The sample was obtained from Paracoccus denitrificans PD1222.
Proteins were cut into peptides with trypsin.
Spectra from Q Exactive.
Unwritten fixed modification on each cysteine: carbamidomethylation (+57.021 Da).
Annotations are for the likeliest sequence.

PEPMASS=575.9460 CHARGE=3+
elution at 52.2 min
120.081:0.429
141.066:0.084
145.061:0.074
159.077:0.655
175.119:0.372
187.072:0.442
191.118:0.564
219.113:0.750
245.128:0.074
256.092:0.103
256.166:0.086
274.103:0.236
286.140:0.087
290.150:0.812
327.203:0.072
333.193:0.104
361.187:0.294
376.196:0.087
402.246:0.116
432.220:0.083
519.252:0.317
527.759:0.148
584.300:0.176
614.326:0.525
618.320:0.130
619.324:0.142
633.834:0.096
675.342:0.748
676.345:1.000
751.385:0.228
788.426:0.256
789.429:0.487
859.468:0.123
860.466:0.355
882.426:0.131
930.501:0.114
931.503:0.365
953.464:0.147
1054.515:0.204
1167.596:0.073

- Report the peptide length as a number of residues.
  Number of residues: 16.

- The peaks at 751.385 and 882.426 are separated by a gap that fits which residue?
  The separation is 131.041, consistent with methionine (M) at residue mass 131.040.

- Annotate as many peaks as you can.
  175.119 y1 +R; 402.246 y3 +QV; 614.326 y5 +PD; 751.385 y6 +H; 376.196 y6++; 882.426 y7 +M; 953.464 y8 +A; 1054.515 y9 +T; 527.759 y9++; 1167.596 y10 +L; 584.300 y10++; 633.834 y11++ +V; 187.072 b2 +DA; 274.103 b3 +S; 256.092 b3-H2O; 159.077 a2; 286.140 int GEV

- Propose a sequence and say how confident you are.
  DASGEVLTAMHPDQVR
Match confidence: high
Another precursor seems to contribute: AFAALGVSAADR, 2+, precursor 574.81. Ions: 219.113 b2; 290.150 b3; 361.187 b4; 432.220 y4; 519.252 y5; 618.320 y6; 675.342 y7; 788.426 b9; 859.468 b10; 930.501 y10